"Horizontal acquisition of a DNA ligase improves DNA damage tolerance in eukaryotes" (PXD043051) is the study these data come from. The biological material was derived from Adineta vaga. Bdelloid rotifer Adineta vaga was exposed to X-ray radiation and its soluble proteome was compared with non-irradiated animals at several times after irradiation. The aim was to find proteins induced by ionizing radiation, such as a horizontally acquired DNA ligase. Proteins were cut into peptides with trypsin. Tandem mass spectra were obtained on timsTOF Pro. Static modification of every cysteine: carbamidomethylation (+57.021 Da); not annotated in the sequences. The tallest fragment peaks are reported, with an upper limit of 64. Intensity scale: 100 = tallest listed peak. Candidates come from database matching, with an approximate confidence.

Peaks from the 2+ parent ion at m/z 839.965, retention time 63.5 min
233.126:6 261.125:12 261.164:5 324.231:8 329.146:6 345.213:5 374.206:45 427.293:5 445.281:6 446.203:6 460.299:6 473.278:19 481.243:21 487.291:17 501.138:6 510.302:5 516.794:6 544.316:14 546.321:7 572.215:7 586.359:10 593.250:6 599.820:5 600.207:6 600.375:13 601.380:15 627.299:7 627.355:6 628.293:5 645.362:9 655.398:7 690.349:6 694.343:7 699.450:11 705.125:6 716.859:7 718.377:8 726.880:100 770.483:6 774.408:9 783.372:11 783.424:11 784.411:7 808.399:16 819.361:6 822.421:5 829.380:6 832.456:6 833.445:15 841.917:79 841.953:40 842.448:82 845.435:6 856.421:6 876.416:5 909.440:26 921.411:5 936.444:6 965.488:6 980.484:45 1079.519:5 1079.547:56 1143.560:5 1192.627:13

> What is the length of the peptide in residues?
Number of residues: 15.

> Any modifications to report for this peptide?
No reportable modification.

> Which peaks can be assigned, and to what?
324.231 (b3); 374.206 (internal-LPY); 473.278 (internal-PYLV); 481.243 (y4); 487.291 (b4); 544.316 (internal-PYLVA); 600.375 (b5); 645.362 (internal-PYLVAT); 694.343 (y6); 699.450 (b6); 718.377 (y13-NH3^2); 726.880 (y13^2); 770.483 (b7); 774.408 (y14-H2O^2); 783.424 (y14^2); 808.399 (y7); 909.440 (y8); 980.484 (y9); 1079.547 (y10); 1192.627 (y11)

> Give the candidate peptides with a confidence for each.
{"LLPYLVATNNVNYGK": "99%"}

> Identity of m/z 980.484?
The identity of the m/z 980.484 peak is y9: the last 9 residues (ATNNVNYGK), charge 1+.

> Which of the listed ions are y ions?
y4, y6, y7, y8, y9, y10, y11, y13 and y14.

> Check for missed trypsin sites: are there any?
Zero.